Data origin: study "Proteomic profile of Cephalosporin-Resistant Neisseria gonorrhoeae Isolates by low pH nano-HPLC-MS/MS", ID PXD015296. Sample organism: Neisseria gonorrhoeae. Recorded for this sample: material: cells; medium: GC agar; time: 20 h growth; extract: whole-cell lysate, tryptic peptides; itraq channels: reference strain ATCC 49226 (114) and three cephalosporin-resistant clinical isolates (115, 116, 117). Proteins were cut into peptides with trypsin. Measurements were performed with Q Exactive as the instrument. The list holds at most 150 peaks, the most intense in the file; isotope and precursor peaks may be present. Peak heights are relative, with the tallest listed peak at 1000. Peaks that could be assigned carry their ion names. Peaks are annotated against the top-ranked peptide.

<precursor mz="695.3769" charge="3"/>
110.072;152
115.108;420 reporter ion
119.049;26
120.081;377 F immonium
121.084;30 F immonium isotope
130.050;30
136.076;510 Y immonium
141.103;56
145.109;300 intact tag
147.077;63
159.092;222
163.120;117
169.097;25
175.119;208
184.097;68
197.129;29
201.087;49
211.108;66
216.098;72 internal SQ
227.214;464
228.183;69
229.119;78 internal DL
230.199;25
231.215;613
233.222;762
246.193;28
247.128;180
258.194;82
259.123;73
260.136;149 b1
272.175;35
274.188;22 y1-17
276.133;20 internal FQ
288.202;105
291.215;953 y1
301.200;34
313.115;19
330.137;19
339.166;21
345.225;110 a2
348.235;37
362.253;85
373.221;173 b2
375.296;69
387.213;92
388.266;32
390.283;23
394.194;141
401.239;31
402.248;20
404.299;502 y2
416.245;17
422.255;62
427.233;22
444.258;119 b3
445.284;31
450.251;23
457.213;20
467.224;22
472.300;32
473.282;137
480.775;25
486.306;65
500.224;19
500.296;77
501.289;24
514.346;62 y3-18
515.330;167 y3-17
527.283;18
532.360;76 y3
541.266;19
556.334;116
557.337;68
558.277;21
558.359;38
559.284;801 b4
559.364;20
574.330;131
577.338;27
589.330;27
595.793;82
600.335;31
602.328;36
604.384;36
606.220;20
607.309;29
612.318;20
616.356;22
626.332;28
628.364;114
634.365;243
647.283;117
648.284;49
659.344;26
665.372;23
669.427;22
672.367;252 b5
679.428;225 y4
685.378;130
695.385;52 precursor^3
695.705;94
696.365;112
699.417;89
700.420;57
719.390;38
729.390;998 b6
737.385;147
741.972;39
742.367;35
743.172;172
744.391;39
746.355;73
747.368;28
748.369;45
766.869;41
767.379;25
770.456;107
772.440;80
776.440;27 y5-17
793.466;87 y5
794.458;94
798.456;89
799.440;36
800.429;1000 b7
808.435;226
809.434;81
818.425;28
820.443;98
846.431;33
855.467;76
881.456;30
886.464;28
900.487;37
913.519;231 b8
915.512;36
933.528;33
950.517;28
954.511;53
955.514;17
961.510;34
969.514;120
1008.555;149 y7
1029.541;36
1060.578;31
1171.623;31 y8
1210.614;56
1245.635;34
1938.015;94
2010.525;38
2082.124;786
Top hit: [iTRAQ4plex]-DIADLGALYSQNFQLK[iTRAQ4plex] (good)
Chemical formula: C89[13C]6H150N22[15N]2O28
Theoretical neutral mass: 2083.1193 Da
Error: -5.0 ppm
Bonds covered: 14 of 15
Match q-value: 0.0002
Source protein: Type IV pilus biogenesis and competence protein PilQ (pilQ, Q5FAD2)
Residues: 388-403
Species: Neisseria gonorrhoeae
Neutral mass: 2083.109 Da